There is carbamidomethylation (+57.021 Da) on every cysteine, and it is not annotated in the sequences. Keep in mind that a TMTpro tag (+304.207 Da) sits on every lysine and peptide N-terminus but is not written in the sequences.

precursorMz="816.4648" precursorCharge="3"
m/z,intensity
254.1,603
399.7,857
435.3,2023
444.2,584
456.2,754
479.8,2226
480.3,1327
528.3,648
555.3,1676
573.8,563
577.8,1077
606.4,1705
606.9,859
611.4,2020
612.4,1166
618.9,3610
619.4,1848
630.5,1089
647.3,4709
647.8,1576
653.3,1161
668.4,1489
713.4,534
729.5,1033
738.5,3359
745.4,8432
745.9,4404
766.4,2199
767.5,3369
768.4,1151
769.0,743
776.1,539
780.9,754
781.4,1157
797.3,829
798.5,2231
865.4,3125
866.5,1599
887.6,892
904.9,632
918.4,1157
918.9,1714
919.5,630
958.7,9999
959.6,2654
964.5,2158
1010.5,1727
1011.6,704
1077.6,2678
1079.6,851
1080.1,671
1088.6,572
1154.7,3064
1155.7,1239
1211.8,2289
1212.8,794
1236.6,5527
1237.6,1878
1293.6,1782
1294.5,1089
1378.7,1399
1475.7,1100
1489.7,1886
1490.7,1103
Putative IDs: {"LLVVSAAPVGPEPAENPLVDR": 0.90}
Elemental formula: C104[13C]7H184N26[15N]2O33 | Calculated monoisotopic mass: 2446.3756 Da | Precursor mass error: -1.2 ppm | Bond coverage: 10 of 20 | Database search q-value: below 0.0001 | Protein: Flavin reductase (KY5_4774c, A0A291QDU5) | Taxon: Streptomyces formicae
Peak annotations:
b6(2+)	444.2
b7(2+)	479.8
b8(2+)	528.3
b9(2+)	577.8
b10(2+)	606.4
y11(2+)	618.9
b3	630.5
y12(2+)	647.3
y6	713.4
b4	729.5
y14(2+)	745.4
y15(2+)	780.9
b5-18	798.5
b6	887.6
b7	958.7
b7 13C	959.6
b17-18(2+)	964.5
y9	1010.5
y9 13C	1011.6
b19(2+)	1079.6
b9	1154.7
b9 13C	1155.7
b10	1211.8
b10 13C	1212.8
y11	1236.6
y11 13C	1237.6
y12	1293.6
y12 13C	1294.5
y14	1489.7
y14 13C	1490.7

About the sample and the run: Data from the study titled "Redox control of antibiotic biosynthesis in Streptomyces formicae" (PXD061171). Derived from Streptomyces formicae. Recorded for this sample: material: whole-cell biomass; medium: SFM agar; time: 5 days growth. Proteins were cut into peptides with trypsin. Fragmentation by CID; spectra measured on Orbitrap Eclipse. Fragment m/z values are accurate only to about 0.5.